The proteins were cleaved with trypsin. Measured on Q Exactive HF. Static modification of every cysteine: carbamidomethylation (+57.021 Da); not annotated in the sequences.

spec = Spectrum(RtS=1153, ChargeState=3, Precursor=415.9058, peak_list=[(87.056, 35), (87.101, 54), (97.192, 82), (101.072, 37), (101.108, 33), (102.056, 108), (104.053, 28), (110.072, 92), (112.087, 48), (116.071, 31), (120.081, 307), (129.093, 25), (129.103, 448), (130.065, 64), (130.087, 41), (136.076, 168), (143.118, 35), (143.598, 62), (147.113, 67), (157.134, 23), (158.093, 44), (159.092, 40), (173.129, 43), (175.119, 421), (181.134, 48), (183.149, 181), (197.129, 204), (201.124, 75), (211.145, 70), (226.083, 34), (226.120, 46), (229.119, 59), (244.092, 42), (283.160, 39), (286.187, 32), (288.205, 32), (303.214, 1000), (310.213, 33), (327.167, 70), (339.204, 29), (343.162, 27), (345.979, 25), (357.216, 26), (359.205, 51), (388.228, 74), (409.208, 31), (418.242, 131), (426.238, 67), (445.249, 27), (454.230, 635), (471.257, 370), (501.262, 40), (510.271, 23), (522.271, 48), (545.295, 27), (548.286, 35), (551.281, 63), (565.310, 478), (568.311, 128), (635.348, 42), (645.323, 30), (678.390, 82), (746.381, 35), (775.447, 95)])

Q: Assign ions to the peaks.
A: {"175.119": "y1", "303.214": "y2", "418.242": "y3", "565.310": "y4", "283.160": "y4^2", "678.390": "y5", "775.447": "y6", "388.228": "y6^2", "445.249": "y7^2", "357.216": "b3", "471.257": "b4", "568.311": "b5", "158.093": "y1-17", "286.187": "y2-17", "143.598": "y2-17^2", "548.286": "y4-17", "501.262": "y8-17^2", "211.145": "b2-17", "339.204": "b3-18", "454.230": "b4-17", "551.281": "b5-17", "101.108": "a1", "201.124": "int VE-28", "226.083": "int EN-18", "229.119": "int VE", "244.092": "int EN", "343.162": "int VEN", "87.056": "imm(N)", "102.056": "imm(E)", "112.087": "imm(R-17)", "120.081": "imm(F)"}

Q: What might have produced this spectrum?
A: KVENPLFDKR, probability 0.99

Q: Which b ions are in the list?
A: b3, b4 and b5.

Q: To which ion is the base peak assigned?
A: The peak at m/z 303.214 is y2: the last 2 residues (KR), charge 1+.

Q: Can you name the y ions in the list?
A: y1, y2, y3, y4, y5, y6 and y7.

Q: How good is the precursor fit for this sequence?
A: m/z (calc) = 415.9032; error = +6.3 ppm.